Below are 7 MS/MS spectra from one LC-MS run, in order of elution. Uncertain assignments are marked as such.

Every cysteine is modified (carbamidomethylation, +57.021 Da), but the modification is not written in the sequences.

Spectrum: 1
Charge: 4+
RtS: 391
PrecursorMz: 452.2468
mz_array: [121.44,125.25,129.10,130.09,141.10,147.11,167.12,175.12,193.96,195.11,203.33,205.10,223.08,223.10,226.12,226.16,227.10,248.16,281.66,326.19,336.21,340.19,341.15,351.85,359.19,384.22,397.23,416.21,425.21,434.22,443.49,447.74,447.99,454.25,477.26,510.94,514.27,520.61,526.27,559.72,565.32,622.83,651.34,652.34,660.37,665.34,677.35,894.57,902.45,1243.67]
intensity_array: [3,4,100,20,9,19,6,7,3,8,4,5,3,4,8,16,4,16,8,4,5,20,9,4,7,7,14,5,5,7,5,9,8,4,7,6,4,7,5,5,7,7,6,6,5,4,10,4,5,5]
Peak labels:
y1-H2O: 129.10
y1-NH3: 130.09
y1: 147.11
y2: 248.16
y5++: 281.66
b5++: 340.19
int(PEN): 341.15
y3-H2O: 359.19
int(GKET): 416.21
precursor-H2O++++: 447.74
precursor-NH3++++: 447.99
b12+++: 477.26
b4: 565.32
b10++: 622.83
b11++: 651.34
y6: 677.35
y8: 902.45
Candidates, best first: {"[Delta:H(2)C(2)]-RRPENPKPQDGKETK": "favoured, 80%"}

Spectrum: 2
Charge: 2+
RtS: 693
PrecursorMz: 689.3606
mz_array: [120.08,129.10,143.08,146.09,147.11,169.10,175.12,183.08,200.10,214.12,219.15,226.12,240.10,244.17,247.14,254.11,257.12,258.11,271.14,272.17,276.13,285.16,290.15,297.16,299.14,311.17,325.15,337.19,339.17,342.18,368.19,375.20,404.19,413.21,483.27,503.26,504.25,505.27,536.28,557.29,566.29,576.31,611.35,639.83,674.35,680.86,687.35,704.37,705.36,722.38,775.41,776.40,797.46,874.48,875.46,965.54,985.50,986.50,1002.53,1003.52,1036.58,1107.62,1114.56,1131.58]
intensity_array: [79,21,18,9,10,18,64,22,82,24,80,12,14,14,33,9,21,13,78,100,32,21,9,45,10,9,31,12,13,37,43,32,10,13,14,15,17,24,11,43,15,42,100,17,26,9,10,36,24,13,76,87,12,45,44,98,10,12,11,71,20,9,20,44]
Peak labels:
imm F: 120.08
y1: 175.12
int(AQ): 200.10
a2: 219.15
b2: 247.14
int(QQ[Deamidated]): 258.11
int(AQA): 271.14
int(FQ): 276.13
y2: 290.15
b3: 375.20
b4: 504.25
y4: 505.27
b10-NH3++: 536.28
y10-H2O++: 557.29
y10++: 566.29
y5: 576.31
y11++: 639.83
b6: 674.35
y6-NH3: 687.35
y6: 704.37
y7: 775.41
y8: 874.48
y9-H2O: 985.50
y9-NH3: 986.50
y9: 1003.52
y10-NH3: 1114.56
y10: 1131.58
Candidates, best first: {"VFQQ[Deamidated]VAQASKDR": "probable, 85%", "VFQQVAQ[Deamidated]ASKDR": "outside chance, 5%"}
The site of the modification is ambiguous.
Modifications: deamidation on Q4
Species: Homo sapiens
Order not fixed by the main ion series: S9-K10

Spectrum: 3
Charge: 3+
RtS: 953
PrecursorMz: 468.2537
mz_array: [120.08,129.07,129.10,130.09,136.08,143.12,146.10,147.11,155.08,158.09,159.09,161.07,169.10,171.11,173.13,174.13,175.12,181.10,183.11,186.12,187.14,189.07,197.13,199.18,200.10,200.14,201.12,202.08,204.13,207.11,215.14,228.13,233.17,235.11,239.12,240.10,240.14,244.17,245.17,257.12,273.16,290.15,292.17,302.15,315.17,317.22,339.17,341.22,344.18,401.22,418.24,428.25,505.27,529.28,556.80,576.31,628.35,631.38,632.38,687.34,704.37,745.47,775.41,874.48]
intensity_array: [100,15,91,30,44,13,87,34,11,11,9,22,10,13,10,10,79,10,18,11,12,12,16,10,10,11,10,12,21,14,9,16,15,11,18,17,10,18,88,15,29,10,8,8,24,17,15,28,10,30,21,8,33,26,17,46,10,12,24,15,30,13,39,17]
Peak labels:
imm F: 120.08
int(VA-CO): 143.12
y1-NH3: 158.09
int(VA): 171.11
y1: 175.12
int(AQ): 200.10
int(QV-CO): 200.14
int(QV): 228.13
a2: 245.17
int(QQ): 257.12
b2: 273.16
y2: 290.15
y6-NH3++: 344.18
b3: 401.22
y3: 418.24
y4: 505.27
b4: 529.28
y10-H2O++: 556.80
y5: 576.31
b5: 628.35
y6-NH3: 687.34
y6: 704.37
y7: 775.41
y8: 874.48
Candidates, best first: {"[Delta:H(2)C(2)]-VFQQVAQASKDR": "probable, 90%"}
Modifications: an acetaldehyde adduct on the N-terminus
Species: Homo sapiens
Order not fixed by the main ion series: V1-F2

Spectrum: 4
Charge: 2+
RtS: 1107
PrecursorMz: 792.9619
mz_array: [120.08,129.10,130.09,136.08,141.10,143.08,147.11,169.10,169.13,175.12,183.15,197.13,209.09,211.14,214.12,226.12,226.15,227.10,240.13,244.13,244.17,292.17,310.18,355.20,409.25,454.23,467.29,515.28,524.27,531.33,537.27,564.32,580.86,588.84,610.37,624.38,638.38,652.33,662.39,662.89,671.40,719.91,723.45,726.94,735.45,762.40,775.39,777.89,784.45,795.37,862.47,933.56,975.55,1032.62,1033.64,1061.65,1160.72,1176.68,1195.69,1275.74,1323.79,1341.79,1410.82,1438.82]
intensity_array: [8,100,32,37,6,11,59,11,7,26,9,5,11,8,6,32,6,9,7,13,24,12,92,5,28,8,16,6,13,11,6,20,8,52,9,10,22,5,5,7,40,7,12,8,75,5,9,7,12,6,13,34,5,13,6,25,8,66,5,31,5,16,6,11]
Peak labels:
y1-H2O: 129.10
y1-NH3: 130.09
imm Y: 136.08
y1: 147.11
int(PL-CO): 183.15
int(PL): 211.14
b2-H2O: 226.12
int(KP): 226.15
b2-NH3: 227.10
b2: 244.13
y2-H2O: 292.17
y2: 310.18
y3: 409.25
int(PLQD): 454.23
y4: 524.27
b9++: 531.33
b10++: 588.84
b5: 610.37
b11++: 638.38
y5: 652.33
y11-H2O++: 662.39
y11-NH3++: 662.89
y11++: 671.40
b12++: 719.91
b6: 723.45
y12-NH3++: 726.94
y12++: 735.45
precursor-NH3++: 784.45
y7: 862.47
y8: 975.55
b9: 1061.65
b10: 1176.68
b11: 1275.74
y11-H2O: 1323.79
y11: 1341.79
a12: 1410.82
b12: 1438.82
Candidates, best first: {"DKPLRLPLQDVYK": "secure, 99%"}
Modifications: none
Order not fixed by the main ion series: P3-R5, P7-L8

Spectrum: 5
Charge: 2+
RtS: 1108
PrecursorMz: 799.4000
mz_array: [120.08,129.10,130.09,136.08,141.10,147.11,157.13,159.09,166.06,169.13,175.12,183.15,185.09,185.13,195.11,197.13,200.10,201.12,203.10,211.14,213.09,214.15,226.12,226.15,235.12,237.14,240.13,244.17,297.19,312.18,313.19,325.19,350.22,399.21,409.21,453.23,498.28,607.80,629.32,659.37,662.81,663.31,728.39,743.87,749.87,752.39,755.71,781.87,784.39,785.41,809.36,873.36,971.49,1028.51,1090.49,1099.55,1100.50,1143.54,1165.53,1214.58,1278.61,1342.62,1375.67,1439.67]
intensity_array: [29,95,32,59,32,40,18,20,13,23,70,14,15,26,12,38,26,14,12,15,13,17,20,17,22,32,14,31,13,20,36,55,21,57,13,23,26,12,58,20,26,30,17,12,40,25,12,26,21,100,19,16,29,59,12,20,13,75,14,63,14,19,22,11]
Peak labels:
a2: 157.13
imm W: 159.09
y1: 175.12
b2: 185.13
y2: 312.18
b3: 313.19
y3: 399.21
y4: 498.28
y5: 629.32
y6: 728.39
y7: 785.41
y8: 971.49
y9: 1028.51
Candidates, best first: {"LAQE[Methyl]NGWGVMVSHR": "probable, 90%"}
Modifications: methylation on E4
Species: Homo sapiens
Order not fixed by the main ion series: L1-A2, E4-N5

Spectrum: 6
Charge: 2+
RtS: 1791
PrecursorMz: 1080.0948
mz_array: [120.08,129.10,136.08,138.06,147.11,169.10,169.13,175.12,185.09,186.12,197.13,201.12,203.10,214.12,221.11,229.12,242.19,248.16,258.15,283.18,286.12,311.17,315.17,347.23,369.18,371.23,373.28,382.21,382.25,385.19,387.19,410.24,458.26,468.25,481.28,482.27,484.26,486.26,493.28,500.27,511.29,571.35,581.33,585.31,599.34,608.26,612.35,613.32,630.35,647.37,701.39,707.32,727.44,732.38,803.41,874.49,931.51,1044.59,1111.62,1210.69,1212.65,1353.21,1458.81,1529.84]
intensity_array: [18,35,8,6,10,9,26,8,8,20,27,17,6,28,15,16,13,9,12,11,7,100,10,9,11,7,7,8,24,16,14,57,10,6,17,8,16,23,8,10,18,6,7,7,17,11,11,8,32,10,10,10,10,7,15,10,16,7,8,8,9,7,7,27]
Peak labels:
imm F: 120.08
a2: 201.12
y2-H2O: 203.10
y2: 221.11
b2: 229.12
int(TGV): 258.15
int(KPG): 283.18
int(PGM): 286.12
int(PVN): 311.17
int(NVT): 315.17
b4-H2O: 369.18
int(TGVL): 371.23
int(APVN): 382.21
int(PGMV): 385.19
b4: 387.19
int(PVNV): 410.24
a5: 458.26
b5-H2O: 468.25
int(PGMVV): 484.26
b5: 486.26
int(PVNVT): 511.29
a6: 571.35
b6-H2O: 581.33
int(PGMVVT): 585.31
b6: 599.34
y6-NH3: 613.32
y6: 630.35
b13-H2O++: 647.37
y7: 701.39
b7: 727.44
b11: 1111.62
b12: 1210.69
b14: 1458.81
b15: 1529.84
Candidates, best first: {"VETGVLKPGMVVTFAPVNVTT": "secure, 99%"}
Modifications: none
Order not fixed by the main ion series: V1-E2, T3-G4, P8-V11, T13-F14, P16-V19

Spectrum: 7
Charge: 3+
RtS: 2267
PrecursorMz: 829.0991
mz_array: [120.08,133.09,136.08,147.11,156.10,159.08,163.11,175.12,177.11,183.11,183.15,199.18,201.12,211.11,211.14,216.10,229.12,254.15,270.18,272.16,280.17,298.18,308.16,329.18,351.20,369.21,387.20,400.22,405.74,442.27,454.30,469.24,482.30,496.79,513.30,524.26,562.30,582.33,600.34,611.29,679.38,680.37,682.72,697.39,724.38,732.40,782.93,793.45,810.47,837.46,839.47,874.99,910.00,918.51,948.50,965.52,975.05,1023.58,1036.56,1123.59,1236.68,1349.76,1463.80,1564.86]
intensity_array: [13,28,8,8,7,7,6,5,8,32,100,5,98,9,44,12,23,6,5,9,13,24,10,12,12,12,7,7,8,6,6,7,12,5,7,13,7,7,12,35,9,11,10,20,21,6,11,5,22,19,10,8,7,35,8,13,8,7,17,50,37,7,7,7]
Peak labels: no assignments
Candidates, best first: none found

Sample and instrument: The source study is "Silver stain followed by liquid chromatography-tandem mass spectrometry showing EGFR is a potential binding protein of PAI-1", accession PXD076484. Source organism: Homo sapiens. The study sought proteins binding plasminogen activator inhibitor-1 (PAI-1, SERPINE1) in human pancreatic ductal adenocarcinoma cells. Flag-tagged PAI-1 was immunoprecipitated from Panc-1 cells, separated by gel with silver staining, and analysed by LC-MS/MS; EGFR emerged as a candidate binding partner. Digestion: trypsin. Note that the data were acquired on Q Exactive Plus with HCD fragmentation.